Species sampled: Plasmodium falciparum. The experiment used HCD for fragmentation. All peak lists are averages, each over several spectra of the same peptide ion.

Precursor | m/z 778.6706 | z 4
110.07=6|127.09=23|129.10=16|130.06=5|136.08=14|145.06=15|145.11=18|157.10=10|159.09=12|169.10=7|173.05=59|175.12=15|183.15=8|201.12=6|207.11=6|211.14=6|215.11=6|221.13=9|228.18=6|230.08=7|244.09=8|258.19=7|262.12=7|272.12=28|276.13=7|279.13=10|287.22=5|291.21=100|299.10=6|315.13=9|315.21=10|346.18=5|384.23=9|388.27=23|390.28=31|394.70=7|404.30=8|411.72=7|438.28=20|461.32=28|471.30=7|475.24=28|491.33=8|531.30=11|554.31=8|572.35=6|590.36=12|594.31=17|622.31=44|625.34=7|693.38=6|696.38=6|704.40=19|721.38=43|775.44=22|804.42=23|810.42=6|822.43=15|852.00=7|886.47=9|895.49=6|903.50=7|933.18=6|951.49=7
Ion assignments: 291.21 [y1], 388.27 [y2], 951.49 [y8], 594.31 [b5], 145.11 [intact tag]
Possible sequences: {"[iTRAQ4plex]-STFGGPPPPLPSTSTTPIIPAAGSSNFPK[iTRAQ4plex]": 0.60}